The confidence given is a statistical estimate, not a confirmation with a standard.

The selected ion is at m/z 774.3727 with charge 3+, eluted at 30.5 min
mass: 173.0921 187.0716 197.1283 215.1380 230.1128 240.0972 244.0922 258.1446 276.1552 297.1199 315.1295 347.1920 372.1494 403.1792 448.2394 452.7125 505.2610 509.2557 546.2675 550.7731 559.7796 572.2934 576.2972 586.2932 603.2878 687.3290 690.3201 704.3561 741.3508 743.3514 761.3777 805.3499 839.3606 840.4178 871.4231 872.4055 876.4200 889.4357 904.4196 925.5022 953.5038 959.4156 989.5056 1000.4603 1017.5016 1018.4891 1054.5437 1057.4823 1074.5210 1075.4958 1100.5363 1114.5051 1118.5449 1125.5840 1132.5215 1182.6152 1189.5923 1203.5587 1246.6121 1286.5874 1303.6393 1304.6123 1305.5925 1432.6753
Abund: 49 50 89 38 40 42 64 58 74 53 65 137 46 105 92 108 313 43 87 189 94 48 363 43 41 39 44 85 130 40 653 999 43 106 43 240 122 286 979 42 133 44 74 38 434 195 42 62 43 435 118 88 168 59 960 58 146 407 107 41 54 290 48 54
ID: M(ox)RELGSDVLTAGGEQGQAGTAEK
Match probability: 99%
Other possibilities: none in contention
Modified residues: oxidation on M1
Calculated mass: 2320.0965 Da
Precursor mass error: -0.1 ppm
Bond coverage: 18 of 22
From protein: Uncharacterized protein (SMACR_01870, A0A8S8ZYP9)
Taxon: Sordaria macrospora
Fragment annotation: 173.0921 int(TA), 187.0716 int(GE), 197.1283 int(LT-H2O), 215.1380 int(LT), 230.1128 int(TAG), 244.0922 int(GGE), 258.1446 y2-H2O, 276.1552 y2, 297.1199 int(GEQ-H2O), 315.1295 int(GEQ), 347.1920 y3, 372.1494 int(GGEQ), 403.1792 b7++, 448.2394 y4, 452.7125 b8++, 505.2610 y5, 509.2557 b9++, 546.2675 b4, 550.7731 b10-H2O++, 559.7796 b10++, 576.2972 y6, 586.2932 b11-H2O++, 603.2878 b5, 687.3290 y7-NH3, 690.3201 b6, 704.3561 y7, 741.3508 b7-CH4SO, 761.3777 y8, 805.3499 b7, 840.4178 b8-CH4SO, 871.4231 y9-H2O, 872.4055 y9-NH3, 876.4200 a8, 889.4357 y9, 904.4196 b8, 953.5038 b9-CH4SO, 989.5056 a9, 1017.5016 b9, 1018.4891 y10, 1057.4823 y11-H2O, 1075.4958 y11, 1100.5363 b10-H2O, 1114.5051 y12-H2O, 1118.5449 b10, 1125.5840 b11-CH4SO, 1132.5215 y12, 1182.6152 b12-CH4SO, 1189.5923 b11, 1203.5587 y13, 1246.6121 b12, 1303.6393 b13, 1304.6123 y14, 1432.6753 b14

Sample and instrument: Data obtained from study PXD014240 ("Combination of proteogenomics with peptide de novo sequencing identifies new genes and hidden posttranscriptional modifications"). Organism of origin: Sordaria macrospora. Sample conditions: strain: R19027 (wild type); genotype: wild type; genome: PRJNA391581; material: mycelium; time: 7 days; medium: BMM liquid medium; method: trypsin digestion, pH 8. Protease used: trypsin.